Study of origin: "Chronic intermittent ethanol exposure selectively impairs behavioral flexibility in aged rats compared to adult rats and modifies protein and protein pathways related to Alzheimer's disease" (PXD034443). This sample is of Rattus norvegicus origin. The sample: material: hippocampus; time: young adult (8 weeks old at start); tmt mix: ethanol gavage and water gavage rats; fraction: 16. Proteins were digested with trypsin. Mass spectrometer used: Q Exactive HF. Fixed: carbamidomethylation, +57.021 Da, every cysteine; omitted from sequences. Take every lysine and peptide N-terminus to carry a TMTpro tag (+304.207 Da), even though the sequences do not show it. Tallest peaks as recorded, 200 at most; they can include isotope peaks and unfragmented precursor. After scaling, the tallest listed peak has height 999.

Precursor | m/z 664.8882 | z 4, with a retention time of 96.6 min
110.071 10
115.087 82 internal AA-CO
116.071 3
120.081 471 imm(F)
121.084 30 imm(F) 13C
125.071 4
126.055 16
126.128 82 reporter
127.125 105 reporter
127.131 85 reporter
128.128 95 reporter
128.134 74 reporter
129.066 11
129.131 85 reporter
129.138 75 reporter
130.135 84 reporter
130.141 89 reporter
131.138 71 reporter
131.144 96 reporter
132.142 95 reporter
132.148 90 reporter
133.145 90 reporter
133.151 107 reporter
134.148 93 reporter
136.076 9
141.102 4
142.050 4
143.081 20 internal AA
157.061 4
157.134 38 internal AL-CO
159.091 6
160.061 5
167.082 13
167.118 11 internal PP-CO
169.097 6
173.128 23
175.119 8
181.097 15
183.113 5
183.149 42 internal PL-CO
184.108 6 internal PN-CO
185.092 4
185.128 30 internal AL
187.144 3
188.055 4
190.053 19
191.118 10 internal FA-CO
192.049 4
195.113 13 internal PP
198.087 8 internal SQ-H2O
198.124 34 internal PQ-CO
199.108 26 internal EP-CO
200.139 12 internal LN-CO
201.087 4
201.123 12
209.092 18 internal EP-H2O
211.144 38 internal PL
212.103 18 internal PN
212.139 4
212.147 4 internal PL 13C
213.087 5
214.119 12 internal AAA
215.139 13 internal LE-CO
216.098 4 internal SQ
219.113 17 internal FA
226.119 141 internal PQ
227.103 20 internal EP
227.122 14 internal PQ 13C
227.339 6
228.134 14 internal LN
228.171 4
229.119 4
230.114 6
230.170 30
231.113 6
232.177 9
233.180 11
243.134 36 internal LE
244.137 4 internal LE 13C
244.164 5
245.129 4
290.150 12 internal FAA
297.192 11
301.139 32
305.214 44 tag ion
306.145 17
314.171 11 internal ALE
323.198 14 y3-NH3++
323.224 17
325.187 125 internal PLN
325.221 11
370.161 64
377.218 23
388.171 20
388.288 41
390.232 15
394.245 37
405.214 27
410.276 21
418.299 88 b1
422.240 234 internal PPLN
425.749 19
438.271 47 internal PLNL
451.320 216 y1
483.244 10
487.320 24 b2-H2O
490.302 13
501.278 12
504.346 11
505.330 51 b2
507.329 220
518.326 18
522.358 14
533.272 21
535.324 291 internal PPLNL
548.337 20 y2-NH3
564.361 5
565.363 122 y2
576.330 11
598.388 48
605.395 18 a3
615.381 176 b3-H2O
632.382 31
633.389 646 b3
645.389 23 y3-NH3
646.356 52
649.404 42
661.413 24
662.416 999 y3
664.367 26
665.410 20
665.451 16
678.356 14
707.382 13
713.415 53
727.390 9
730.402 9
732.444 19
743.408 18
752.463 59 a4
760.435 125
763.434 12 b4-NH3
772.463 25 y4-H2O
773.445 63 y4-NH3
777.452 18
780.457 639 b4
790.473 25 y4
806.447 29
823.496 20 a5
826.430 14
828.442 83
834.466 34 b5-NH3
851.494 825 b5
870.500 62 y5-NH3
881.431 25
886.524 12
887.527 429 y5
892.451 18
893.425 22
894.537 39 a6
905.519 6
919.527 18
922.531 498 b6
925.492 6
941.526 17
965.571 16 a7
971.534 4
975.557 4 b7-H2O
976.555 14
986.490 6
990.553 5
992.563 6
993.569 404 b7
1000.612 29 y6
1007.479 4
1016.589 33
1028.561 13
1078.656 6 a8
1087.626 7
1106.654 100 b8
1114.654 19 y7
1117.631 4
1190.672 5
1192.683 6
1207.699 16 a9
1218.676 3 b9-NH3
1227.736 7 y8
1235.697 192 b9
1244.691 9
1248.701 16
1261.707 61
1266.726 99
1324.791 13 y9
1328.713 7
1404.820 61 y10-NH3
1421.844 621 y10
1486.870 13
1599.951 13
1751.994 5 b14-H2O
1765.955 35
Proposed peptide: LSQFAAALEPPLNLPQPNK (confident)
Mods: only the fixed ones
Elemental formula: C110[13C]14H200N26[15N]4O33
Share of listed intensity explained: 82%
Bonds covered: 18 of 18
Likely also present: ALESSIAPIVIFASNR, charge 3, m/z 664.72; its peaks: y1 175.119, y6 707.382, y7 806.447, y9 1016.589, y10 1087.626